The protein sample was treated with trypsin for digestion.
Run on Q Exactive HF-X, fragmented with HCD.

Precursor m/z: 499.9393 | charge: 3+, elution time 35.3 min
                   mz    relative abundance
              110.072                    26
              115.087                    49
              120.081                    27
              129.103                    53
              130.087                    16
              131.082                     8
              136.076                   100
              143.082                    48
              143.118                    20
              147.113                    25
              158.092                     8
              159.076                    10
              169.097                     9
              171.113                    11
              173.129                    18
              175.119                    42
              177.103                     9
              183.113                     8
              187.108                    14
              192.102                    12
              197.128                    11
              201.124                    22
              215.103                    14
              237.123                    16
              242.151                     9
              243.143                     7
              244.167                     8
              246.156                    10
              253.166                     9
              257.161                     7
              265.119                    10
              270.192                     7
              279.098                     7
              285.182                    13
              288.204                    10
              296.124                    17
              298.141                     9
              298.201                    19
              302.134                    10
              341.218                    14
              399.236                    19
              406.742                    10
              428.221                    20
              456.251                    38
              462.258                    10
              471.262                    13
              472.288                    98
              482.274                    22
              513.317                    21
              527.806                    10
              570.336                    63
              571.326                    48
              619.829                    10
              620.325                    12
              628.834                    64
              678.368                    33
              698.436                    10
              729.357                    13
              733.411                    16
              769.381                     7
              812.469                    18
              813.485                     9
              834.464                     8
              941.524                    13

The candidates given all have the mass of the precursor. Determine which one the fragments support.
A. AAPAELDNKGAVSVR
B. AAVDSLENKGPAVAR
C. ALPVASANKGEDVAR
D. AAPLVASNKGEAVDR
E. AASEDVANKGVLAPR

Chosen: B (AAVDSLENKGPAVAR).

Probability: 99%
Identified fragments: a2 115.09; b2 143.08; y1-NH3 158.09; y1 175.12; b3 242.15; y2 246.16; y5^2 257.16; internal VDS 302.13; y4-NH3 399.24; y8^2 406.74; y9-H2O^2 462.26; y9^2 471.26; y5 513.32; y10^2 527.81; y6 570.34; y11^2 571.33; y12-H2O^2 619.83; y12-NH3^2 620.33; y12^2 628.83; y13^2 678.37; y7 698.44; y8 812.47; y9 941.52